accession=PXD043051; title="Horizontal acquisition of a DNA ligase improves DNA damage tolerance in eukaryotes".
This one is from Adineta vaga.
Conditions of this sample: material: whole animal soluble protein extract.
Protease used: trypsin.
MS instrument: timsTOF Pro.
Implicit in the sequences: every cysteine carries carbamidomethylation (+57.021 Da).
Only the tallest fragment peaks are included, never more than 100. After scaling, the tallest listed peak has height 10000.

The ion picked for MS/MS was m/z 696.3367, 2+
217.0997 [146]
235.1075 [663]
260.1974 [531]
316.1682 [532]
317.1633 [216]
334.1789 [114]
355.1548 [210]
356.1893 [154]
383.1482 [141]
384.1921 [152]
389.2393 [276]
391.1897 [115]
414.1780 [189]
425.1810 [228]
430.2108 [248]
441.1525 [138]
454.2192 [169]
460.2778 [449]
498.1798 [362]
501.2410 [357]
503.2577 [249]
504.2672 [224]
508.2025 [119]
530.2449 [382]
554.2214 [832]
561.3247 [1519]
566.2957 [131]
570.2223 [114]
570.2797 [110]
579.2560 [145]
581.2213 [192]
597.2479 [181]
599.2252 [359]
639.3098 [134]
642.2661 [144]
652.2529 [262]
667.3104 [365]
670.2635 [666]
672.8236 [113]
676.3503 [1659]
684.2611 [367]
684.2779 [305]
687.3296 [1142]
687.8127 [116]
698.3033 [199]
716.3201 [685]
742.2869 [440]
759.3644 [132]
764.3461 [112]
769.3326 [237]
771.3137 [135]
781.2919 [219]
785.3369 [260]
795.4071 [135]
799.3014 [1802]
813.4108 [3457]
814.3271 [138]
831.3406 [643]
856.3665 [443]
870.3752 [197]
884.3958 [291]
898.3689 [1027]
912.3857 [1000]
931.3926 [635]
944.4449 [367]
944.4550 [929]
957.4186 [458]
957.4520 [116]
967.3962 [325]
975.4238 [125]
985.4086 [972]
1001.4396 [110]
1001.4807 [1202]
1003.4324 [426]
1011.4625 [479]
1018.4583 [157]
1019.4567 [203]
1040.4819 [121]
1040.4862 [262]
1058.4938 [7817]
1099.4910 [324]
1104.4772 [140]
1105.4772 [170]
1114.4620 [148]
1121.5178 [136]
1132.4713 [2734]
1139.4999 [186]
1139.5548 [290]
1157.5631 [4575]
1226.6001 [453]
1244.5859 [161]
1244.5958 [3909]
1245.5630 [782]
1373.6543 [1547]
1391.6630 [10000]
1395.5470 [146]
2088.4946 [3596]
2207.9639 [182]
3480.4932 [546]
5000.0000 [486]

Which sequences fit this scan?
FSVGGMHDTAEIK
Posterior probability: 0.99

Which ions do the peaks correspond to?
m/z 260.1974: y2
m/z 389.2393: y3
m/z 460.2778: y4
m/z 561.3247: y5
m/z 676.3503: y6
m/z 813.4108: y7
m/z 944.4550: y8
m/z 1001.4807: y9
m/z 501.2410: y9++
m/z 1058.4938: y10
m/z 1157.5631: y11
m/z 1244.5958: y12
m/z 235.1075: b2
m/z 334.1789: b3
m/z 579.2560: b6
m/z 716.3201: b7
m/z 831.3406: b8
m/z 1003.4324: b10
m/z 1132.4713: b11
m/z 1245.5630: b12
m/z 795.4071: y7-H2O
m/z 1040.4819: y10-H2O
m/z 1139.5548: y11-H2O
m/z 570.2797: y11-H2O++
m/z 217.0997: b2-H2O
m/z 316.1682: b3-H2O
m/z 430.2108: b5-H2O
m/z 698.3033: b7-H2O
m/z 1114.4620: b11-H2O
m/z 1104.4772: a11
m/z 687.3296: prec-H2O++
m/z 1391.6630: prec
m/z 383.1482: internal GGMH
m/z 425.1810: internal HDTA
m/z 441.1525: internal GMHD
m/z 1105.4772: a11 13C

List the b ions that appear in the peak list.
b2, b3, b6, b7, b8, b10, b11 and b12.

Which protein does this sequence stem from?
Lon protease homolog, mitochondrial (EDS130_LOCUS7451, A0A813WEE9, Adineta ricciae), residues 608 to 620 (shared; other genes: 7).

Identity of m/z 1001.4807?
The ion at m/z 1001.4807 is y9, corresponding to the last 9 residues (GMHDTAEIK), charge 1+.

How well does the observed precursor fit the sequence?
Theoretical m/z = 696.3348, thus error = +2.7 ppm.